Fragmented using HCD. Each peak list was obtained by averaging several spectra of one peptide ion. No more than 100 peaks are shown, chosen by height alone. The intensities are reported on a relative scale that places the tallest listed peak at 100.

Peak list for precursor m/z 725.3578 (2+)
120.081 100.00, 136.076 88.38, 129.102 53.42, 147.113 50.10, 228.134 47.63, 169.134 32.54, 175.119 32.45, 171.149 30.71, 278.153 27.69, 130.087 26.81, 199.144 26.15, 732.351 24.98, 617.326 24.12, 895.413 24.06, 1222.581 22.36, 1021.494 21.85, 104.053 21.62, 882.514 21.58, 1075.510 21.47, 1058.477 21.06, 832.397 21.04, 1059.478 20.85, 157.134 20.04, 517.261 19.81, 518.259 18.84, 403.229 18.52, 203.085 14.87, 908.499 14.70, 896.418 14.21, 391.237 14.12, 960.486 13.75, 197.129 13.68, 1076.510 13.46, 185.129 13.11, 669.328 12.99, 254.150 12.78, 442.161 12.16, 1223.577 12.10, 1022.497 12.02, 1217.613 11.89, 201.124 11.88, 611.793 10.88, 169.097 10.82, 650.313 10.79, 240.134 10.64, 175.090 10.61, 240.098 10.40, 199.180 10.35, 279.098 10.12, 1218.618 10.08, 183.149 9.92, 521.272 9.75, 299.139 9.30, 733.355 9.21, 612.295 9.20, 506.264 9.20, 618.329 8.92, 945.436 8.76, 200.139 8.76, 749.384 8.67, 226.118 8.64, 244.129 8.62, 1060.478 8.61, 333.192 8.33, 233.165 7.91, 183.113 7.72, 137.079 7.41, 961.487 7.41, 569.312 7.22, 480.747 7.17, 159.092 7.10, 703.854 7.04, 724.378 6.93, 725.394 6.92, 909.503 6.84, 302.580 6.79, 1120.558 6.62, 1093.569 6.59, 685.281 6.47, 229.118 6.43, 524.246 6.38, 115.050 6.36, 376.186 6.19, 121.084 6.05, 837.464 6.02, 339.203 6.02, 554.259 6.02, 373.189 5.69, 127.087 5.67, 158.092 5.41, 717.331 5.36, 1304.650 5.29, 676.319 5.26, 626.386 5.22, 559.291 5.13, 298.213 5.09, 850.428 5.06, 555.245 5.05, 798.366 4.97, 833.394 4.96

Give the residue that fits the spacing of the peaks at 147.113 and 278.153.
The spacing comes out at 131.040. That corresponds to methionine (M), residue mass 131.040.

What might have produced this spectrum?
(carb)-AIFDKYYDLMK
ID confidence: 0.99
Next best: n/a

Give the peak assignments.
104.053: imm(M), 115.050: b1, 120.081: imm(F), 121.084: imm(F) 13C, 129.102: y1-H2O, 130.087: y1-NH3, 136.076: imm(Y), 137.079: imm(Y) 13C, 147.113: y1, 200.139: a2, 228.134: b2, 278.153: y2, 376.186: int. IFD, 391.237: y3, 442.161: int. YYD, 480.747: y7²⁺, 506.264: y4, 554.259: int. FDKY, 555.245: int. YYDL, 611.793: y9²⁺, 612.295: y9²⁺ 13C, 669.328: y5, 832.397: y6, 833.394: y6 13C, 960.486: y7, 961.487: y7 13C, 1058.477: y8-NH3, 1059.478: y8-NH3 13C, 1060.478: y8-NH3 13C2, 1075.510: y8, 1076.510: y8 13C, 1222.581: y9, 1223.577: y9 13C

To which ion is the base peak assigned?
The identity of the m/z 120.081 peak is imm(F): the immonium ion of phenylalanine.

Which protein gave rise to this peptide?
2-hydroxy-3-oxopropionate reductase (garR, P0ABQ2), residues 141 to 151.

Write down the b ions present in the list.
b1 and b2.